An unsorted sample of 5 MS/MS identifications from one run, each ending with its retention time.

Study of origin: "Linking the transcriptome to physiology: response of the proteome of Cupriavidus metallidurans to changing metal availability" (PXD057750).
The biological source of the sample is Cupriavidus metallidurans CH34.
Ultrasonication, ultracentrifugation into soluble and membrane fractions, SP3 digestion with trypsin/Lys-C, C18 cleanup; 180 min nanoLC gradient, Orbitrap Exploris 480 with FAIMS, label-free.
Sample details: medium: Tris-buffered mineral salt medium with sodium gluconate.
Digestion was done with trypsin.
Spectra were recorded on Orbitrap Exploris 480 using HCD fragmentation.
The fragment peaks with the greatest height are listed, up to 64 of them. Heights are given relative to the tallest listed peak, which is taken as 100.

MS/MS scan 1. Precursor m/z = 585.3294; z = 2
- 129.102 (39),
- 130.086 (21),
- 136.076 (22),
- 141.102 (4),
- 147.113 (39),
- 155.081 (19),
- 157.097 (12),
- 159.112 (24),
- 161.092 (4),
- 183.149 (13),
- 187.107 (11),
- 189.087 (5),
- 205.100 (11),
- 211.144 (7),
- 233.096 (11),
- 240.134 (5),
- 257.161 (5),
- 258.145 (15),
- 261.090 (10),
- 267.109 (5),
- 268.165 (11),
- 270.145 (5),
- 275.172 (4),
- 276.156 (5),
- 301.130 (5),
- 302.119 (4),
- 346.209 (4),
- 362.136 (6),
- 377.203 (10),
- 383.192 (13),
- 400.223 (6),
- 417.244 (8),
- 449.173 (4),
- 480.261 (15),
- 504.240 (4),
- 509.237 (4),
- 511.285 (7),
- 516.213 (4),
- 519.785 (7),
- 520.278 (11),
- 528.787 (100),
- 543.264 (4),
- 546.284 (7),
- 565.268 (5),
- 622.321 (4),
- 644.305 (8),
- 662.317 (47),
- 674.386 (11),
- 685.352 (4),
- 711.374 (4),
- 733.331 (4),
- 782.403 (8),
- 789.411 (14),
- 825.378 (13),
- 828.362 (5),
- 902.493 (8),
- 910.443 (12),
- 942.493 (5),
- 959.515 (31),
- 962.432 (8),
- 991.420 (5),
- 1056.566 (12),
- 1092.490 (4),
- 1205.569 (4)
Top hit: LPGLDKEAAQK, 99%
Interpreted peaks:
| m/z | ion |
|---|---|
| 528.787 | y10(2+) |
| 129.102 | y1-18 |
| 147.113 | y1 |
| 959.515 | y9 |
| 130.086 | y1-17 |
| 155.081 | int. PG |
| 480.261 | y9(2+) |
| 258.145 | y2-17 |
| 789.411 | y7 |
| 383.192 | int. PGLD |
| 183.149 | a2 |
| 1056.566 | y10 |
| 268.165 | b3 |
| 674.386 | y6 |
| 520.278 | y10-17(2+) |
| 417.244 | y4 |
| 902.493 | y8 |
| 511.285 | int. PGLDK |
| 519.785 | y10-18(2+) |
| 211.144 | b2 |
| 546.284 | y5 |
| 400.223 | y4-17 |
| 257.161 | y2-18 |
| 942.493 | y9-17 |
| 275.172 | y2 |
| 346.209 | y3 |
tR = 60.6 min

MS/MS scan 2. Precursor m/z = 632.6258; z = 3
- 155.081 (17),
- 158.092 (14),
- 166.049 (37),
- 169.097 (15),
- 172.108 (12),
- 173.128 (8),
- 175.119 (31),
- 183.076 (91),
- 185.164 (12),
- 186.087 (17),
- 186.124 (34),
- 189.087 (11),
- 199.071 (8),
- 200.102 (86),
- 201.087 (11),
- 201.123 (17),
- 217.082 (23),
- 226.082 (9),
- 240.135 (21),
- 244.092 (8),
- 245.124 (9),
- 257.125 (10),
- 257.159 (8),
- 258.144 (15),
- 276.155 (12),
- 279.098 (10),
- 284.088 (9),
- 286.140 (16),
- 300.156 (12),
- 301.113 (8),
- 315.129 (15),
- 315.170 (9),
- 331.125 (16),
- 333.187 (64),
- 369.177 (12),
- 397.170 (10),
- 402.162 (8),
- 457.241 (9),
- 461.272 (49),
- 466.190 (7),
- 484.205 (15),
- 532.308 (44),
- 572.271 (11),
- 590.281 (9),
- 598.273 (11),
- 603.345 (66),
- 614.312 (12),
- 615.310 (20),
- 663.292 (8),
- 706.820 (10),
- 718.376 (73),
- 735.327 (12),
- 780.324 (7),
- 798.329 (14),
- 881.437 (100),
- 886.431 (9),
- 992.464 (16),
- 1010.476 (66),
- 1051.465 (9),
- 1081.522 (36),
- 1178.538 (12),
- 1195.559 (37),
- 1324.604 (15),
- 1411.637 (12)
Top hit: AQGDLSENAEYDAAK(+57.02)EK, 90%
Interpreted peaks:
| m/z | ion |
|---|---|
| 881.437 | y7 |
| 183.076 | b2-17 |
| 200.102 | b2 |
| 718.376 | y6 |
| 603.345 | y5 |
| 1010.476 | y8 |
| 461.272 | y3 |
| 532.308 | y4 |
| 1195.559 | y10 |
| 1081.522 | y9 |
| 217.082 | int. SE |
| 201.123 | int. LS |
| 186.087 | int. QG |
| 992.464 | y8-18 |
| 331.125 | int. SEN |
| 286.140 | int. GDL |
| 258.144 | y2-18 |
| 1324.604 | y11 |
| 315.129 | int. ENA |
| 798.329 | b8-17 |
| 158.092 | int. QG-28 |
| 276.155 | y2 |
| 1411.637 | y12 |
| 1178.538 | y10-17 |
| 172.108 | a2 |
| 572.271 | b6 |
| 201.087 | int. AE |
| 189.087 | int. SE-28 |
| 279.098 | int. YD |
| 257.125 | b3 |
| 457.241 | int. AAK(+57.02)E |
| 226.082 | int. EN-18 |
| 402.162 | int. SENA |
| 301.113 | int. QGD |
| 173.128 | int. LS-28 |
| 257.159 | int. AK(+57.02) |
| 244.092 | int. EN |
| 199.071 | int. SE-18 |
tR = 30.1 min

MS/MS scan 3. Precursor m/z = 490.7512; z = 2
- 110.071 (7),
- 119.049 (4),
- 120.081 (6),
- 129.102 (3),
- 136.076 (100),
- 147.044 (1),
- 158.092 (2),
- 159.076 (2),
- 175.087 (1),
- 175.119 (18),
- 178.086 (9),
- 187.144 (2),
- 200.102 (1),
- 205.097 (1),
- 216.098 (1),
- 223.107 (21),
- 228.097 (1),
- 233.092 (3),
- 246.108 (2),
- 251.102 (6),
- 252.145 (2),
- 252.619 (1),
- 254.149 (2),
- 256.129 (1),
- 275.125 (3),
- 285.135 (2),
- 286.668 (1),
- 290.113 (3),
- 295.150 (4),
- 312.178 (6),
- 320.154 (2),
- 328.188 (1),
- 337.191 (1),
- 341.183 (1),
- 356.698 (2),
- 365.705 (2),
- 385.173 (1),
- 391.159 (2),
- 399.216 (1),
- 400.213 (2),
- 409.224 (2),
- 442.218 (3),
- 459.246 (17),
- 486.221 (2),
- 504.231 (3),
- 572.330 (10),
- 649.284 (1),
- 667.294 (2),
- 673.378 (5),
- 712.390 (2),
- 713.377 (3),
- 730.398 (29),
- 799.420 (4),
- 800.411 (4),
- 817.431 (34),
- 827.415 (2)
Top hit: YSGTIFHR, 99%
Interpreted peaks:
| m/z | ion |
|---|---|
| 136.076 | Y immonium |
| 817.431 | y7 |
| 730.398 | y6 |
| 223.107 | a2 |
| 175.119 | y1 |
| 459.246 | y3 |
| 572.330 | y4 |
| 110.071 | H immonium |
| 312.178 | y2 |
| 120.081 | F immonium |
| 251.102 | b2 |
| 673.378 | y5 |
| 799.420 | y7-18 |
| 295.150 | y2-17 |
| 800.411 | y7-17 |
| 442.218 | y3-17 |
| 713.377 | y6-17 |
| 233.092 | b2-18 |
| 290.113 | b3-18 |
| 712.390 | y6-18 |
| 246.108 | int. SGT |
| 391.159 | b4-18 |
| 285.135 | int. FH |
| 400.213 | y7-18(2+) |
| 365.705 | y6(2+) |
| 158.092 | y1-17 |
| 159.076 | int. GT |
| 356.698 | y6-18(2+) |
| 228.097 | int. SGT-18 |
| 286.668 | y4(2+) |
| 328.188 | y5-18(2+) |
| 337.191 | y5(2+) |
tR = 64.5 min

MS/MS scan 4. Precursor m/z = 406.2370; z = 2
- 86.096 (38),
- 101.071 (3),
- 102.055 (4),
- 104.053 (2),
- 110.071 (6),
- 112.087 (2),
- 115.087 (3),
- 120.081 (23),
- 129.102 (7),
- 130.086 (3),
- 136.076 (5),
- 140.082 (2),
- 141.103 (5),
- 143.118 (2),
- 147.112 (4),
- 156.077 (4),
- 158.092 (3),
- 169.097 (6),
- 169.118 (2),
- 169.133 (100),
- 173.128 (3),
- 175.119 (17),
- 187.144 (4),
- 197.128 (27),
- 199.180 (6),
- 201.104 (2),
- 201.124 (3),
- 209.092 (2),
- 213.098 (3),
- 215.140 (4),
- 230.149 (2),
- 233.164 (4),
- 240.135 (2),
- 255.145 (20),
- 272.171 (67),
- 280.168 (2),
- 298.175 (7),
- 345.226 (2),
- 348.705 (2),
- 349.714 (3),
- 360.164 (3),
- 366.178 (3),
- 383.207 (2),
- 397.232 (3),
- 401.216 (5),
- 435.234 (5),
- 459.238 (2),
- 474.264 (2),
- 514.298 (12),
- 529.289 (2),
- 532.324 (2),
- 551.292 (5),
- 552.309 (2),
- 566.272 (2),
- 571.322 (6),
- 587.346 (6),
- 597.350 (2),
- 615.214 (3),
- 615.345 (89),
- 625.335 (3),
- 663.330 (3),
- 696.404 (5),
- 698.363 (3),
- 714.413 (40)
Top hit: PVTIEPR, 99%
Interpreted peaks:
| m/z | ion |
|---|---|
| 169.133 | a2 |
| 615.345 | y5 |
| 272.171 | y2 |
| 714.413 | y6 |
| 86.096 | L/I immonium |
| 197.128 | b2 |
| 255.145 | y2-17 |
| 175.119 | y1 |
| 514.298 | y4 |
| 298.175 | b3 |
| 696.404 | y6-18 |
| 401.216 | y3 |
| 187.144 | int. TI-28 |
| 215.140 | int. TI |
| 102.055 | E immonium |
| 173.128 | int. VT-28 |
| 397.232 | p-18(2+) |
| 201.124 | int. VT |
| 158.092 | y1-17 |
| 112.087 | R-17 immonium |
| 348.705 | y6-18(2+) |
| 280.168 | b3-18 |
| 383.207 | y3-18 |
tR = 60.4 min

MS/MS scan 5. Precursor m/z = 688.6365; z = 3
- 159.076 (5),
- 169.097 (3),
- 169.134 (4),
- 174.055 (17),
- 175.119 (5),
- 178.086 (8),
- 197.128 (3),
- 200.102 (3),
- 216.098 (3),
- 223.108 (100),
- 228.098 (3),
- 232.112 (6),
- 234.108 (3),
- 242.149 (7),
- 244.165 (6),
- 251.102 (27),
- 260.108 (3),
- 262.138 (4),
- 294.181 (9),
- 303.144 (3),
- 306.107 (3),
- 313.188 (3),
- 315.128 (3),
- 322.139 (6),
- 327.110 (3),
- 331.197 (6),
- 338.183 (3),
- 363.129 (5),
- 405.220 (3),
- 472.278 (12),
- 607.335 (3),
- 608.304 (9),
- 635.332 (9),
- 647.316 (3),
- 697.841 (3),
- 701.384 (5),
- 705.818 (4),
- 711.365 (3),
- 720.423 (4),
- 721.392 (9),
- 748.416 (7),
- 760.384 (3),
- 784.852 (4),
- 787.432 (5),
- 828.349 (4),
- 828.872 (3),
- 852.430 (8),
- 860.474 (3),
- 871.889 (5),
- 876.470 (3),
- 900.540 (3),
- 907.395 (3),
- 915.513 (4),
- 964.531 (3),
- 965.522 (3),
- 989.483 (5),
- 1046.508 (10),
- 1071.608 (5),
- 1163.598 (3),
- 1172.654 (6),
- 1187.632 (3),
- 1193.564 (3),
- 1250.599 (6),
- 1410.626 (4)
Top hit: SYASSGTC(+57.02)GFGHMLGEQFK, 99%
Interpreted peaks:
| m/z | ion |
|---|---|
| 223.108 | a2 |
| 251.102 | b2 |
| 1046.508 | y9 |
| 608.304 | y5 |
| 721.392 | y6 |
| 294.181 | y2 |
| 852.430 | y7 |
| 1250.599 | y11 |
| 322.139 | b3 |
| 989.483 | y8 |
| 159.076 | int. AS |
| 871.889 | y16(2+) |
| 784.852 | y14(2+) |
| 705.818 | y12(2+) |
| 1410.626 | y12 |
| 315.128 | int. GEQ |
| 907.395 | y17(2+) |
| 1193.564 | y10 |
tR = 79.7 min